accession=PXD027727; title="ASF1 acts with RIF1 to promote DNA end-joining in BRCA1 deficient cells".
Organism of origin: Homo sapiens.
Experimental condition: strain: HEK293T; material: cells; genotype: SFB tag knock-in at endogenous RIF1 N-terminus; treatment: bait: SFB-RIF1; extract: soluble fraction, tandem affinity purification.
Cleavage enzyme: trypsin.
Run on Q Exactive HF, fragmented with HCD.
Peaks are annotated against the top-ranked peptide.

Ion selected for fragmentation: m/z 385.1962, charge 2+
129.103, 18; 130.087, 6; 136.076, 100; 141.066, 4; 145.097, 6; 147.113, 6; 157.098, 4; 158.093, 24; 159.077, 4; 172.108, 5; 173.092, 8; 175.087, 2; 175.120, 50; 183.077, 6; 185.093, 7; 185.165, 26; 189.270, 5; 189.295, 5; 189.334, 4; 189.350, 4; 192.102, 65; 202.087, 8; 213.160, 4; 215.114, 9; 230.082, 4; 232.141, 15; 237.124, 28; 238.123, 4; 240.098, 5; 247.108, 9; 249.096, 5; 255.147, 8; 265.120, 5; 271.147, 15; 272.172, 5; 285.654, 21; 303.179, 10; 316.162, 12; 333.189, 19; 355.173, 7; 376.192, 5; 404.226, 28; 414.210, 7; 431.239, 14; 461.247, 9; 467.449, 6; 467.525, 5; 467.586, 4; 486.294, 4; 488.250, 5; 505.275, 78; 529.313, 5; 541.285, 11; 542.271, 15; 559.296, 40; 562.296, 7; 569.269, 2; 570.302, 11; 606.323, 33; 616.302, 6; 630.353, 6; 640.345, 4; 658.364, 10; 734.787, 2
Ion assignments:
mz,ion
175.120,y1 +R
232.141,y2 +G
333.189,y3 +T
404.226,y4 +A
505.275,y5 +T
606.323,y6 +T
265.120,b2 +YT
158.093,y1-NH3
215.114,y2-NH3
316.162,y3-NH3
488.250,y5-NH3
247.108,b2-H2O
237.124,a2
376.192,precursor-H2O²⁺
141.066,int TG-H2O
145.097,int TA-CO
159.077,int TG
173.092,int TA
136.076,Y immonium
ID: YTTATGR, 99%
Modified residues: none
Elemental formula: C32H52N10O12
Calculated monoisotopic mass: 768.3766 Da
Precursor error: +1.6 ppm
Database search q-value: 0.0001
Order not fixed by the main ion series: none